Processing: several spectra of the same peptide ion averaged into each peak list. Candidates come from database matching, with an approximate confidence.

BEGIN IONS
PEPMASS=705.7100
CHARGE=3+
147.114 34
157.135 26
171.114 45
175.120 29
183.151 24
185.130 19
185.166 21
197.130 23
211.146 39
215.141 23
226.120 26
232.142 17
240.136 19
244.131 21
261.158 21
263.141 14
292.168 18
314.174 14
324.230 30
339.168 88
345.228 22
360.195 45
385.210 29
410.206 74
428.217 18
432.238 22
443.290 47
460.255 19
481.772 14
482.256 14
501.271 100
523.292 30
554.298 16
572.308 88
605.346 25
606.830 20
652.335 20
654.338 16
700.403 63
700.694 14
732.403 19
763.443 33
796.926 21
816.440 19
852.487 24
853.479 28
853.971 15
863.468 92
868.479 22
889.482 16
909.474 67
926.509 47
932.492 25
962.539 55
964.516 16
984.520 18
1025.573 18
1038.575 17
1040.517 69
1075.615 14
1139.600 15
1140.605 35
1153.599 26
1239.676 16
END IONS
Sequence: Q[Gln->pyro-Glu]LNALEKEMIVYKAPQEK (0.99)
From protein: Thiol:disulfide interchange protein DsbC (dsbC, P0AEG6)
Protein positions: 90-107
Protein's organism: Escherichia coli
Order taken from the database: Q1-N3, K7-E8, P15-E17
Peak annotations: {"147.114": "y1+", "501.271": "y4+", "572.308": "y5+", "700.403": "y6+", "863.468": "y7+", "432.238": "y7++", "962.539": "y8+", "481.772": "y8++", "1075.615": "y9+", "732.403": "y12++", "796.926": "y13++", "339.168": "b3+", "410.206": "b4+", "523.292": "b5+", "652.335": "b6+", "909.474": "b8+", "1040.517": "b9+", "1153.599": "b10+", "554.298": "y5-H2O+", "197.130": "a2+", "157.135": "AL-CO internal", "185.130": "AL internal", "226.120": "PQ internal", "263.141": "VY internal", "292.168": "YK internal", "314.174": "ALE internal", "428.217": "NALE internal", "460.255": "YKAP internal"}

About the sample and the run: The sample was taken from Escherichia coli. Fragment ions were generated by HCD.